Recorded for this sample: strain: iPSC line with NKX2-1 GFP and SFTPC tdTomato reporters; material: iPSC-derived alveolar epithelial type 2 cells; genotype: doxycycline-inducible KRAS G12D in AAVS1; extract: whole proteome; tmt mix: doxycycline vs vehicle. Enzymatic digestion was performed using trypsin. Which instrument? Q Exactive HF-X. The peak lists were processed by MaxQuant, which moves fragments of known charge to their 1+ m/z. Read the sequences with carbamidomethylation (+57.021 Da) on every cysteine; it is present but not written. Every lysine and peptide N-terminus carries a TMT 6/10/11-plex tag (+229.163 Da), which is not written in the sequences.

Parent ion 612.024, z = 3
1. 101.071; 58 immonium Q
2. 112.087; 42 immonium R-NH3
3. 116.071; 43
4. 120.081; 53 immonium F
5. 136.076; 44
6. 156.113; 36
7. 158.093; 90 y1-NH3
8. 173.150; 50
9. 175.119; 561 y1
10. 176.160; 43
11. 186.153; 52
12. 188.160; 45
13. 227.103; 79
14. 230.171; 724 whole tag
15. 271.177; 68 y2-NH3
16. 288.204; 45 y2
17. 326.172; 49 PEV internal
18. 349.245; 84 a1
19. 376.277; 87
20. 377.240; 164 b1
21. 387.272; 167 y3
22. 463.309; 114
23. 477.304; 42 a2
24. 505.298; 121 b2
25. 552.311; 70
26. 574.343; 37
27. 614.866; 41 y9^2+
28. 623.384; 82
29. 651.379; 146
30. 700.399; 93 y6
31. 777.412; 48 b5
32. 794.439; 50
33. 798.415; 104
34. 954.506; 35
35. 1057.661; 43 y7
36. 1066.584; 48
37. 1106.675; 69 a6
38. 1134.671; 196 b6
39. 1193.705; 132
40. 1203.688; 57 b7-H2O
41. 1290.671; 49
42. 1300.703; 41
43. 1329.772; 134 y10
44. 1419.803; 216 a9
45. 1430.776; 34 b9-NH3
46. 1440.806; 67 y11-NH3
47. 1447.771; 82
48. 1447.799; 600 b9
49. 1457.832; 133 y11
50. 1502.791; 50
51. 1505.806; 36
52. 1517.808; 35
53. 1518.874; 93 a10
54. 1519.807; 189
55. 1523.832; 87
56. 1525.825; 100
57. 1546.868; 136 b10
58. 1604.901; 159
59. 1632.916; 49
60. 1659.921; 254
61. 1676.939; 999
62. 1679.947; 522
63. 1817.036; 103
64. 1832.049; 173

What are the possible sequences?
FQTGNKSPEVLR [99%]